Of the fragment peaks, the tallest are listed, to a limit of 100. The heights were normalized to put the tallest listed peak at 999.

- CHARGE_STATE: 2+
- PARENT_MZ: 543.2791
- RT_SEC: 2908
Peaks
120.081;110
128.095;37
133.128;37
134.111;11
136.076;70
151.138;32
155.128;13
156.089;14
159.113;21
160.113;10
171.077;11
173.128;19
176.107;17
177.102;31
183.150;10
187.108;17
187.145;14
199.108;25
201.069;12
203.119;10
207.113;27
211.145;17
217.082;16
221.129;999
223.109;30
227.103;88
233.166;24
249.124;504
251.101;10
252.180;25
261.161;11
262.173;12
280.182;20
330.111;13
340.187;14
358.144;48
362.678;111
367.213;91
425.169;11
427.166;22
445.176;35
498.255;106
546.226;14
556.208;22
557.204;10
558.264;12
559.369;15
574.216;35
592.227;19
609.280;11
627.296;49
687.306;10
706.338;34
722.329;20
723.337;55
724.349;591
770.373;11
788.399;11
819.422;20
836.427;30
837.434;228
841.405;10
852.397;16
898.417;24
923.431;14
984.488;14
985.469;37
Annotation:
| m/z | ion |
|---|---|
| 151.138 | y1 +K(+4.03) |
| 280.182 | y2 +E |
| 367.213 | y3 +S |
| 498.255 | y4 +M |
| 627.296 | y5 +E |
| 724.349 | y6 +P |
| 362.678 | y6++ |
| 837.434 | y7 +L |
| 249.124 | b2 +TF |
| 133.128 | y1-H2O |
| 134.111 | y1-NH3 |
| 262.173 | y2-H2O |
| 609.280 | y5-H2O |
| 706.338 | y6-H2O |
| 819.422 | y7-H2O |
| 221.129 | a2 |
| 183.150 | internal LP-CO |
| 199.108 | internal PE-CO |
| 211.145 | internal LP |
| 217.082 | internal SE |
| 227.103 | internal PE |
| 233.166 | internal FL-CO |
| 261.161 | internal FL |
| 340.187 | internal LPE |
| 358.144 | internal PEM |
| 445.176 | internal PEMS |
| 574.216 | internal PEMSE |
| 120.081 | imm. F |
Likeliest peptide: TFLPEMSEK(+4.03)
Posterior probability: 0.99
Could also be: nothing close
Mods: a SILAC label on K9; Molecular formula: C48H72[2H]4N10O16S; Monoisotopic mass: 1084.5413 Da; Error: +2.2 ppm; Matched intensity: 81%; Protein's organism: Homo sapiens; Order not shown by the fragments: T1-F2

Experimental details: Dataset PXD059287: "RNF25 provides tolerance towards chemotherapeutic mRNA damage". Sample origin: Homo sapiens. Recorded for this sample: strain: HAP1; material: cells; dose: 5 µM; time: 4 hours; extract: diGly (ubiquitin remnant) peptide enrichment. enzyme=trypsin. Mass spectrometer Q Exactive Plus, fragmentation HCD.